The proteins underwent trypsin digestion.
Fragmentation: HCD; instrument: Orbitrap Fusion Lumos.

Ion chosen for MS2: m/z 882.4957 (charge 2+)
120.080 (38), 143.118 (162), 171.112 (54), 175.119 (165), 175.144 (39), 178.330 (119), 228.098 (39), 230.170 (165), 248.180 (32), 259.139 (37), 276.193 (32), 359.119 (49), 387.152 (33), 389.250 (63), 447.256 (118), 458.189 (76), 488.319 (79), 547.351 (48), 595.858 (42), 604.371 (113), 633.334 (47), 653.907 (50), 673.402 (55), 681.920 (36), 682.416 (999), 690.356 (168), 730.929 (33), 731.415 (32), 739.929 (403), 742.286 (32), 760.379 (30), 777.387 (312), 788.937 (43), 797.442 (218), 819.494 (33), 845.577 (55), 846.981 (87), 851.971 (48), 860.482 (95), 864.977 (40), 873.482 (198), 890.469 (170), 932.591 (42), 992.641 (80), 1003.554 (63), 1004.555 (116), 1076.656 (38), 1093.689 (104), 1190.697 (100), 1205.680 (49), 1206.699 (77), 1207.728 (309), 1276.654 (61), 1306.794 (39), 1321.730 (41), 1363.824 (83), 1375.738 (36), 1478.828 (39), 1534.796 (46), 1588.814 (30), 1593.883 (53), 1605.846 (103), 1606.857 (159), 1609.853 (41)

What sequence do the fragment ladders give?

Given a precursor m/z of 882.4957 and a charge of 2+, the neutral mass equals 1762.977 Da.

Series: y; read from: C-terminus; start: water plus a proton (19.018):
y1 175.119: +156.101 = R
y3 389.250: +214.131 = tentatively L/I + T, order unknown
y4 488.319: +99.069 = V
y5 845.577: +357.258 = K(+229.16)
y6 992.641: +147.064 = F
y7 1093.689: +101.048 = T
y8 1207.728: +114.039 = N
y9 1306.794: +99.066 = V
y10 1363.824: +57.030 = G
y12 1593.883: +230.059 = a mass that would fit D + D
From: last y ion; to: whole peptide (MH+); difference: 170.10 = tentatively A + V, or G + L/I, order unknown

With a proton (1.007) as the starting point, the b ladder from the N-terminus reads:
b2 171.112: +170.105 = tentatively A + V, or G + L/I, order unknown
b 458.189: +287.077 = unidentified residues
b 1375.738: +917.549 = unidentified residues
Mass difference, last b ion to MH+ minus H2O: 370.24 = unidentified residues

That gives <170.105><230.059>GVNTFK(+229.16)V<214.131>R; these steps do not settle the rest.

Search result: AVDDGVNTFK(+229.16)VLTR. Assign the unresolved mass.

170.105: AV, 170.106 by calculation
230.059: DD, 230.054 by calculation
214.131: LT, 214.132 by calculation
The peptide's calculated mass is 1762.978 Da.

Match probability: 99%
Ion assignments: {"y1+": 175.119, "y3+": 389.250, "y4+": 488.319, "y5+": 845.577, "y6+": 992.641, "y7+": 1093.689, "y7++": 547.351, "y8+": 1207.728, "y8++": 604.371, "y9+": 1306.794, "y9++": 653.907, "y10+": 1363.824, "y10++": 682.416, "y11++": 739.929, "y12+": 1593.883, "y12++": 797.442, "y13++": 846.981, "b2+": 171.112, "b5+": 458.189, "b11+": 1375.738, "y2-NH3+": 259.139, "y7-NH3+": 1076.656, "y8-NH3+": 1190.697, "y8-NH3++": 595.858, "y10-H2O++": 673.402, "y11-H2O++": 730.929, "y11-NH3++": 731.415, "y12-NH3++": 788.937, "a2+": 143.118, "p-H2O++": 873.482, "internal VDDG": 387.152, "imm F": 120.080, "whole tag": 230.170}